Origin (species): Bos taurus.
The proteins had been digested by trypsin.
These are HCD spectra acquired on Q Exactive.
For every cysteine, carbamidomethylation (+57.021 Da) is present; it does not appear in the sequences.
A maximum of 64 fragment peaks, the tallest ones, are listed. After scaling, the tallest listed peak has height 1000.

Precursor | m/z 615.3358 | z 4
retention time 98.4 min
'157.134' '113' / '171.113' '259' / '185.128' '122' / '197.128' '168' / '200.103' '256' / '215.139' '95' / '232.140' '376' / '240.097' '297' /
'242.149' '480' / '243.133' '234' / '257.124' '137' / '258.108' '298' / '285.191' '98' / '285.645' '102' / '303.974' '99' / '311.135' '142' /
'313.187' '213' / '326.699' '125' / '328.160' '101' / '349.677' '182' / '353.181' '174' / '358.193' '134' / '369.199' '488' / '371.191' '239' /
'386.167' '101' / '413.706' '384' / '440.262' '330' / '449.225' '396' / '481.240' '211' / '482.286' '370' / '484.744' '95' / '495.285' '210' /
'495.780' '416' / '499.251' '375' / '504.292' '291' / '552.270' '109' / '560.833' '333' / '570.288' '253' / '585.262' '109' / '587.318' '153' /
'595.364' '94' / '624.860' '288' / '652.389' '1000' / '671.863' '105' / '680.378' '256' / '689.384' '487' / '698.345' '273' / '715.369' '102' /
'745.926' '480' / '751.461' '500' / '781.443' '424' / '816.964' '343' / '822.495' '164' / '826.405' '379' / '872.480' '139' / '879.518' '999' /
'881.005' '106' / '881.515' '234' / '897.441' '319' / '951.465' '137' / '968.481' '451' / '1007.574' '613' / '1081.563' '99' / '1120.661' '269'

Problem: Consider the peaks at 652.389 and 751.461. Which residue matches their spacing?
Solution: The match is valine (V): gap 99.072, residue mass 99.068.

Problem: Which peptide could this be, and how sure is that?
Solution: {"LGAAGEAQQAALEQLQGAVGLLHGR": "high"}

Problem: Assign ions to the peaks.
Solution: [(157.134, "internal-AL-CO"), (171.113, "b2"), (185.128, "internal-AL"), (200.103, "internal-AQ"), (215.139, "internal-LE-CO"), (232.140, "y2"), (240.097, "internal-EQ-H2O"), (242.149, "b3"), (243.133, "internal-LE"), (257.124, "internal-QQ"), (258.108, "internal-EQ"), (285.191, "a4"), (313.187, "b4"), (326.699, "y6++"), (328.160, "internal-AQQ"), (353.181, "internal-LEQ-H2O"), (369.199, "y3"), (371.191, "internal-LEQ"), (386.167, "internal-GEAQ"), (440.262, "y9++"), (481.240, "b6-H2O"), (482.286, "y4"), (495.780, "y10-NH3++"), (499.251, "b6"), (504.292, "y10++"), (560.833, "y11++"), (570.288, "b7"), (595.364, "y5"), (624.860, "y12++"), (652.389, "y6"), (680.378, "y13-H2O++"), (689.384, "y13++"), (698.345, "b8"), (745.926, "y14++"), (751.461, "y7"), (781.443, "y15++"), (816.964, "y16++"), (822.495, "y8"), (826.405, "b9"), (872.480, "y17-NH3++"), (879.518, "y9"), (897.441, "b10"), (968.481, "b11"), (1007.574, "y10"), (1081.563, "b12"), (1120.661, "y11")]

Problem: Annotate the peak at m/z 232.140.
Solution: Assignment for m/z 232.140: y2, i.e. the last 2 residues (GR), charge 1+.

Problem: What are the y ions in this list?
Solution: y2, y3, y4, y5, y6, y7, y8, y9, y10, y11, y12, y13, y14, y15 and y16.